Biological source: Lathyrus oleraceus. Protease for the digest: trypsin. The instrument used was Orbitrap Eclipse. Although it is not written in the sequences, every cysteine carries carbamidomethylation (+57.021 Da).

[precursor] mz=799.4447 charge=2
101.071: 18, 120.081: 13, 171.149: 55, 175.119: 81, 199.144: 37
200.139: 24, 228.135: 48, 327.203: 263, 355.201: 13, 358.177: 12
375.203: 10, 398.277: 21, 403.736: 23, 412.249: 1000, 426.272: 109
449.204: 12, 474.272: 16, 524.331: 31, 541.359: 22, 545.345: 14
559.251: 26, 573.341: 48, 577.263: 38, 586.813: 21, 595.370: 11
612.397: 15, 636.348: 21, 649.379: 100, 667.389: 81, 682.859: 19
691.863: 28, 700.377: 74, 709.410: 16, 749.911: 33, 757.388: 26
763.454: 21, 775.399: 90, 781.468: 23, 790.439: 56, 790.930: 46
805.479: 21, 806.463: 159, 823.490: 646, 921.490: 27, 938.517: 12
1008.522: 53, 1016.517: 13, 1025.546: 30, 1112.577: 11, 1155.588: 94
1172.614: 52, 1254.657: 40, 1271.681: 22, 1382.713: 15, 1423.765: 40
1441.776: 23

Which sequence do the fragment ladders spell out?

Precursor record: m/z 799.4447 | charge 2+ | neutral mass 1596.875 Da.

The y-ion series, read from the C-terminus, with a start of 19.018 (water plus a proton):
y1 175.119: +156.101 = R
y 541.359: +366.240 = a gap that this step does not resolve
y 612.397: +71.038 = A
y 823.490: +211.093 = a mass that would fit N + P
y 938.517: +115.027 = D
y 1025.546: +87.029 = S
y 1172.614: +147.068 = F
y 1271.681: +99.067 = V
Taking the last y ion from MH+ leaves 326.20 = a gap that this step does not resolve

b ladder, read from the N-terminal end, beginning with a proton (1.007):
b2 199.144: +198.137 = a gap consistent with V + V
b3 327.203: +128.059 = Q
b4 426.272: +99.069 = V
b5 573.341: +147.069 = F
b7 775.399: +202.058 = a mass that would fit A + M, or D + S
b 1423.765: +648.366 = a gap that this step does not resolve
Last b ion to MH+ minus water: 156.11 = R

The steps fix {198.137}QVFSD{211.093}A{366.240}R, where a mass stands for residues that they leave open.

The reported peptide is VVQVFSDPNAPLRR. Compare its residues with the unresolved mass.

198.137 = VV (calculated 198.137)
211.093 = PN (calculated 211.096)
366.240 = PLR (calculated 366.238)
Calculated mass 1596.874 Da; observed 1596.875 Da.

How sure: 99%
Marked peaks: {"412.249": "y7^2+", "823.490": "y7", "327.203": "b3", "806.463": "y7-NH3", "426.272": "b4", "649.379": "int(PNAPLR)", "1155.588": "y10-NH3", "775.399": "b7", "175.119": "y1", "700.377": "y12^2+", "790.439": "p-H2O^2+", "171.149": "a2", "1008.522": "y9-NH3", "1172.614": "y10", "573.341": "b5", "228.135": "int(VQ)", "790.930": "p-NH3^2+", "1254.657": "y11-NH3", "1423.765": "b13", "199.144": "b2", "749.911": "y13^2+", "524.331": "y4-NH3", "1025.546": "y9", "691.863": "y12-NH3^2+", "921.490": "y8-NH3", "757.388": "b7-H2O", "200.139": "int(VQ-CO)", "403.736": "y7-NH3^2+", "1271.681": "y11", "541.359": "y4", "398.277": "a4", "586.813": "y10^2+", "636.348": "y11^2+", "101.071": "imm. Q", "474.272": "int(VQVF)", "709.410": "y6-NH3", "612.397": "y5", "1382.713": "y12-NH3", "545.345": "a5", "120.081": "imm. F", "938.517": "y8", "449.204": "int(VFSD)", "595.370": "y5-NH3", "375.203": "int(QVF)"}